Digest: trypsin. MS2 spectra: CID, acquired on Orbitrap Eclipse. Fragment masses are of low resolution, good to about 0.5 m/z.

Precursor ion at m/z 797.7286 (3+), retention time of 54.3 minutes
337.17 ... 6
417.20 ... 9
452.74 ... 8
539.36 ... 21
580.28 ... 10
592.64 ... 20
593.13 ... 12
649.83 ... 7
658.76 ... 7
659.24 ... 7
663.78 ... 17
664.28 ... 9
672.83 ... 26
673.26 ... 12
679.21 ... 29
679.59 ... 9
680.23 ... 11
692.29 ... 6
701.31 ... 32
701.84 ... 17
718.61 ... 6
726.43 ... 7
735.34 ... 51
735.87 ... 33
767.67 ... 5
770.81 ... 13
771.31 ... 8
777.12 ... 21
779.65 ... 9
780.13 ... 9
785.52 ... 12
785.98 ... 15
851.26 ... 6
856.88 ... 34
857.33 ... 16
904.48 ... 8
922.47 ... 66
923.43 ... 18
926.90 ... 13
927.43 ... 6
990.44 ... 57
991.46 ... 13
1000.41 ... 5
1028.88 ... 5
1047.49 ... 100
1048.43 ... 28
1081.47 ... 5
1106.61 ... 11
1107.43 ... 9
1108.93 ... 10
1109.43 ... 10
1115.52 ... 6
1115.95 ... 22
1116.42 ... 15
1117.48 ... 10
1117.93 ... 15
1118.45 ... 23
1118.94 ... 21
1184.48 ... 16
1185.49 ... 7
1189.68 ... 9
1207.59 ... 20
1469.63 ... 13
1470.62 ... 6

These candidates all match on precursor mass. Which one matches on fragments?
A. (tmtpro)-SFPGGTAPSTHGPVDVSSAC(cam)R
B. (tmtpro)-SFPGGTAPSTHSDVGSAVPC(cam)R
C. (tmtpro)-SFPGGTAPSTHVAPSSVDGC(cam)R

A. Counting the matched b and y ions gives 21 for A, 16 for B and 17 for C.

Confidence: 0.99
Annotated peaks: 580.28 is y5, 679.21 is y6, 990.44 is y9, 1047.49 is y10, 1184.48 is y11, 592.64 is y11^2+, 1469.63 is y14, 735.34 is y14^2+, 770.81 is y15^2+, 926.90 is y19^2+, 1000.41 is y20^2+, 539.36 is b2, 922.47 is b7, 1106.61 is b9, 1207.59 is b10, 672.83 is b11^2+, 701.31 is b12^2+, 856.88 is b15^2+, 1028.88 is b19^2+, 1109.43 is b20^2+, 726.43 is y14-H2O^2+, 904.48 is b7-H2O, 663.78 is b11-H2O^2+, 692.29 is b12-H2O^2+, 923.43 is b7 iso1, 991.46 is y9 iso1, 1048.43 is y10 iso1, 1107.43 is b9 iso1, 1185.49 is y11 iso1, 1470.62 is y14 iso1